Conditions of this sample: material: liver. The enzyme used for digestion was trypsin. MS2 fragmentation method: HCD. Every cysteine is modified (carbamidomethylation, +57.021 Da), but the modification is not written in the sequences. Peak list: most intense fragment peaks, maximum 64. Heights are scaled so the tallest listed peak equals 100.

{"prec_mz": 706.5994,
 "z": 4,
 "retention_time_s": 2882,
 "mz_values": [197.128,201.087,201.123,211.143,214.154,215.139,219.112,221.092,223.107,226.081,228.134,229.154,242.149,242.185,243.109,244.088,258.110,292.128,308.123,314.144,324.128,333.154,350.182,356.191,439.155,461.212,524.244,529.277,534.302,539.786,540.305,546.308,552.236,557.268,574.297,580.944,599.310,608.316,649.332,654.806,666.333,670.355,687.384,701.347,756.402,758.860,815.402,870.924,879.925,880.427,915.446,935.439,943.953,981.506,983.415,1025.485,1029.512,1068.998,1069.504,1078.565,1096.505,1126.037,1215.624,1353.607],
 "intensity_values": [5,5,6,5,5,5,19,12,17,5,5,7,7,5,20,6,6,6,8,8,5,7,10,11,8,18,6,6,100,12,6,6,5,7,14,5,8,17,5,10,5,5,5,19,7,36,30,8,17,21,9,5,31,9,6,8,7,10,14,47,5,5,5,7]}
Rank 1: FANQILSYGAELDADHPGFKDPVYR (very strong)
Modifications: none
Monoisotopic mass: 2822.3664 Da
Precursor mass error: +0.7 ppm
Explained intensity: 81%
Backbone bonds with an ion: 17 of 24
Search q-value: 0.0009
Observed mass: 2822.368 Da
Stretches of unproven order: F1-A2, A14-D15, G18-K20, P22-R25
Labelled peaks:
ion	m/z
y4	534.302
y5	649.332
y8	981.506
y9	1078.565
y9^2	539.786
y10	1215.624
y10^2	608.316
y12^2	701.347
y13^2	758.860
y14^2	815.402
y15^2	879.925
y16^2	915.446
y17^2	943.953
y18^2	1025.485
y19^2	1068.998
b2	219.112
b3	333.154
b4	461.212
b5	574.297
b6	687.384
y10-H2O^2	599.310
y15-H2O^2	870.924
y17-NH3^2	935.439
b5-NH3	557.268
b6-NH3	670.355
b7-H2O	756.402
internal-PV	197.128
internal-AE	201.087
internal-LS	201.123
internal-QI-CO	214.154
internal-YG	221.092
internal-QI	242.149
internal-NQ	243.109
internal-GAE	258.110
internal-YGA	292.128
internal-SYG	308.123
internal-ANQ	314.144
internal-ADH	324.128
internal-NQI	356.191
internal-DADH	439.155
y15^2 M+1	880.427
y19^2 M+1	1069.504